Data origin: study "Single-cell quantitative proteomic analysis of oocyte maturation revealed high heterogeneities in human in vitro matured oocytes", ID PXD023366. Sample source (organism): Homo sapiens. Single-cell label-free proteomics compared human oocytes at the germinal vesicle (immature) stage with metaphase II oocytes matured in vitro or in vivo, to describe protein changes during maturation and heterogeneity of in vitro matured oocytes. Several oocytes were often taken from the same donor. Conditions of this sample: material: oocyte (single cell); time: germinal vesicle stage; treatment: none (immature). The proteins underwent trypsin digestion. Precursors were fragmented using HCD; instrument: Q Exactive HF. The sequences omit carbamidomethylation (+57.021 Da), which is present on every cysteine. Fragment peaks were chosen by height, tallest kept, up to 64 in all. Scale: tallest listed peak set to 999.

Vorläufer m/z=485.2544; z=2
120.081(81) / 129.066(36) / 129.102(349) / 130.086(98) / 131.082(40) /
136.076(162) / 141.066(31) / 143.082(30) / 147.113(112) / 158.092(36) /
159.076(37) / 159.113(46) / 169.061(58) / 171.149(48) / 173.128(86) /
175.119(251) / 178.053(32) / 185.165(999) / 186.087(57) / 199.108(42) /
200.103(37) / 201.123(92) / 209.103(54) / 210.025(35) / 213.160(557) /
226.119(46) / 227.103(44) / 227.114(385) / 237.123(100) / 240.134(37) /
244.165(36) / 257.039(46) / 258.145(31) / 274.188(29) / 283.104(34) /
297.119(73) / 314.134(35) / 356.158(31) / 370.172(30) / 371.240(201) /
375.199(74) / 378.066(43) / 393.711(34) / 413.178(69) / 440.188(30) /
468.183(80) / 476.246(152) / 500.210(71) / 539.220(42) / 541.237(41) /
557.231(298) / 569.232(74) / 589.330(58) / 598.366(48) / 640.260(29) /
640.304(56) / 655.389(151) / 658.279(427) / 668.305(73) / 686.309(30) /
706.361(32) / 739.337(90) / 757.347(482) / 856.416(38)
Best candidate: LVVTGSGEHA
Match confidence: secure
Modified residues: none
Theoretical neutral mass: 968.4927 Da
Matched intensity: 58%
Backbone bonds with an ion: 8 of 9
Order not fixed by the main ion series: H9-A10
Fragment annotation: 227.114 (y2); 356.158 (y3); 413.178 (y4); 500.210 (y5); 557.231 (y6); 658.279 (y7); 757.347 (y8); 856.416 (y9); 213.160 (b2); 209.103 (y2-H2O); 539.220 (y6-H2O); 739.337 (y8-H2O); 370.172 (y8-H2O++); 185.165 (a2); 476.246 (precursor-H2O++); 131.082 (int(TG-CO)); 141.066 (int(TG-H2O)); 159.076 (int(TG)); 173.128 (int(VT-CO)); 201.123 (int(VT)); 240.134 (int(VTG-H2O)); 258.145 (int(VTG))